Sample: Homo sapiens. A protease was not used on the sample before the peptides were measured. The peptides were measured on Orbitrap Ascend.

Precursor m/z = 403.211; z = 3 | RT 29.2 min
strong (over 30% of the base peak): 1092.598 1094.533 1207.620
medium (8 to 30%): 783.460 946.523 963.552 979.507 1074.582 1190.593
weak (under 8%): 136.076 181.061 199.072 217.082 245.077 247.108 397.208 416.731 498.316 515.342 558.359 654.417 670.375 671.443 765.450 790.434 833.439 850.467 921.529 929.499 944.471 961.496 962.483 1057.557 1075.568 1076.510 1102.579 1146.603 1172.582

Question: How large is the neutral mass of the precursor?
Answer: By the relation M = (m/z − 1.00728) × 3, M is 1206.611 Da.

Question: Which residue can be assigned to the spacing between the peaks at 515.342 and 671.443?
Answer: Gap 156.101: arginine (R), residue mass 156.101.

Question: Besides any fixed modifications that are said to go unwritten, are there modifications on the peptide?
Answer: The answer is no.

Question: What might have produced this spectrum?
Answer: DEYERARRL (99%)

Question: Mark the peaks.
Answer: {"imm Y": 136.076, "a_2": 217.082, "b_2": 245.077, "precursor-H2O³⁺": 397.208, "y_4-NH3": 498.316, "y_4": 515.342, "y_5-NH3": 654.417, "y_5": 671.443, "y_6-NH3": 783.460, "y_7-NH3": 946.523, "y_7": 963.552, "y_8-H2O": 1074.582, "y_8-NH3": 1075.568, "y_8": 1092.598, "precursor": 1207.620}

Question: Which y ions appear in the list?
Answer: y4, y5, y7 and y8.